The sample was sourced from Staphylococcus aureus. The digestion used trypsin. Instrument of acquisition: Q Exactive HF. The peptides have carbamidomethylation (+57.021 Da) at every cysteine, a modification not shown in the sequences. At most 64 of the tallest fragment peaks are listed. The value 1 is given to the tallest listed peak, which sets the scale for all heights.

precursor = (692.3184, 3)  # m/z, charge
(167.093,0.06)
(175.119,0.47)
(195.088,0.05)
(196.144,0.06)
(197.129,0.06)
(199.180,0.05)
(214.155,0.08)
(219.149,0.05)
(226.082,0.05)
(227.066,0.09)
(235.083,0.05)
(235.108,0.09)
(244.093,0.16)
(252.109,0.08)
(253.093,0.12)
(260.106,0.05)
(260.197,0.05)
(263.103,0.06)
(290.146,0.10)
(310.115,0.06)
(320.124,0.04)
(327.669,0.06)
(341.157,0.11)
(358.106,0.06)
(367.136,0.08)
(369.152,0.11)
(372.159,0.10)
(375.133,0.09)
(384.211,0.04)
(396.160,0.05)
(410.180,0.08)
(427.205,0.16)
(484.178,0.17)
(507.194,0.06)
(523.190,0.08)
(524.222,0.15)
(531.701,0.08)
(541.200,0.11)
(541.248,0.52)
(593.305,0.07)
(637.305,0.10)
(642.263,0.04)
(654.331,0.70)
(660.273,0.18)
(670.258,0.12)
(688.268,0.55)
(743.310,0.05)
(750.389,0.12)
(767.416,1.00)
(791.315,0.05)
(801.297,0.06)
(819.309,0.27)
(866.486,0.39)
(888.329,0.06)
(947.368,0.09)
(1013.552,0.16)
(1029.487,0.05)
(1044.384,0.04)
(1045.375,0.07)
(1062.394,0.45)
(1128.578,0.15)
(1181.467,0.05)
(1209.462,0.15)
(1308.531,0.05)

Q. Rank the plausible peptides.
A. SSGHDGFMQDFVLLNHDR (99%)

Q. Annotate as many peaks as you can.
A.
  167.093 internal-GH-CO
  175.119 y1
  195.088 internal-GH
  235.108 internal-DF-CO
  244.093 internal-QD
  252.109 internal-NH
  253.093 internal-HD
  260.106 internal-MQ
  263.103 internal-DF
  290.146 y2
  310.115 internal-GHD
  320.124 internal-DGF
  327.669 y5^2+
  341.157 a4
  367.136 internal-NHD
  369.152 b4
  375.133 internal-MQD
  384.211 y6^2+
  410.180 y3-NH3
  427.205 y3
  484.178 b5
  523.190 b6-H2O
  524.222 y4-NH3
  531.701 b10^2+
  541.200 b6
  541.248 y4
  637.305 y5-NH3
  654.331 y5
  660.273 a7
  670.258 b7-H2O
  688.268 b7
  750.389 y6-NH3
  767.416 y6
  791.315 a8
  801.297 b8-H2O
  819.309 b8
  866.486 y7
  947.368 b9
  1013.552 y8
  1044.384 b10-H2O
  1045.375 b10-NH3
  1062.394 b10
  1128.578 y9
  1181.467 a11
  1209.462 b11
  1308.531 b12

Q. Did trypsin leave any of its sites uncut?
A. It has none.

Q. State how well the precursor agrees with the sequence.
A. A theoretical m/z of 692.3182 puts the error at +0.3 ppm.

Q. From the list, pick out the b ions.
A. b4, b5, b6, b7, b8, b9, b10, b11 and b12.